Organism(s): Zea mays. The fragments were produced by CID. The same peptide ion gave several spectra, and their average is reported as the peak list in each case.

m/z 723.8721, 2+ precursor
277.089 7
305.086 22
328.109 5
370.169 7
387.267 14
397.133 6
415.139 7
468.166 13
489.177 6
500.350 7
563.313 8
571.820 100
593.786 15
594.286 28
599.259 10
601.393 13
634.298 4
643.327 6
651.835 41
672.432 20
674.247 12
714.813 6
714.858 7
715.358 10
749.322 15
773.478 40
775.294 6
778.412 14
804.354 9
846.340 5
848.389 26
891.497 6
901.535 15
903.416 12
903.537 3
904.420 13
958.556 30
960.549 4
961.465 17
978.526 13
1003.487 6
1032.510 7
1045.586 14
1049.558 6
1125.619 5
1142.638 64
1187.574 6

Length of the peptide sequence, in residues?
It has 14 residues.

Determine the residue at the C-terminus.
Arginine (R)

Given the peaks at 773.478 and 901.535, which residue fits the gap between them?
The spacing comes out at 128.057. That corresponds to glutamine (Q), residue mass 128.059.

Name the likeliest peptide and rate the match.
SGC(+57.02)PSGQTATIVLR, 0.99

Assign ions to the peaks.
305.086 = b3, 370.169 = PSGQ internal, 387.267 = y3, 500.350 = y4, 563.313 = y11-17^2+, 571.820 = y11^2+, 601.393 = y5, 643.327 = y12-17^2+, 651.835 = y12^2+, 672.432 = y6, 674.247 = b7, 714.858 = precursor-18^2+, 715.358 = precursor-18^2+ 13C, 773.478 = y7, 775.294 = b8, 901.535 = y8, 958.556 = y9, 1045.586 = y10, 1125.619 = y11-17, 1142.638 = y11